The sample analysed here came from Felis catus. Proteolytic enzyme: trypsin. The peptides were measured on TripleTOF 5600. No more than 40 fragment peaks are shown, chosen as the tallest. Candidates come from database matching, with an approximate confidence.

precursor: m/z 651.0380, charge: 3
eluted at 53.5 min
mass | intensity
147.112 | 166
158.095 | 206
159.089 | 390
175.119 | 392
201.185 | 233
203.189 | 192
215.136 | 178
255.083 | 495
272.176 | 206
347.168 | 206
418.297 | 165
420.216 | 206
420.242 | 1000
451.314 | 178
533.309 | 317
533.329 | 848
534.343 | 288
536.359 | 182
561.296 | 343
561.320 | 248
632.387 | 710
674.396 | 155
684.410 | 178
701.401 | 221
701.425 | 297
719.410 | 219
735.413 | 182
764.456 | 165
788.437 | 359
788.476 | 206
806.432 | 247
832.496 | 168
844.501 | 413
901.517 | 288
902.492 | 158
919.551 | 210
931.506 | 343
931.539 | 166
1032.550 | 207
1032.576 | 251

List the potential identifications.
[+304.2054]-DLVSSLTSGLLTIGDR
Probability correct: 0.99

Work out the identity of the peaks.
175.119 -> y1 +R; 347.168 -> y3 +GD; 561.296 -> y5 +TI; 674.396 -> y6 +L; 844.501 -> y8 +GL; 931.506 -> y9 +S; 1032.576 -> y10 +T; 420.242 -> b1 +[+304.2054]-D; 533.329 -> b2 +L; 632.387 -> b3 +V; 719.410 -> b4 +S; 919.551 -> b6 +SL; 158.095 -> y1-NH3; 701.425 -> b4-H2O; 788.437 -> b5-H2O; 901.517 -> b6-H2O

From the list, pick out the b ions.
b1, b2, b3, b4 and b6.

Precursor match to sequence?
Against the calculated m/z of 651.0386, the error is -0.9 ppm.

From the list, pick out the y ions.
y1, y3, y5, y6, y8, y9 and y10.

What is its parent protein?
ATP-citrate synthase (ACLY, A0ABI8A244), residues 933 to 948.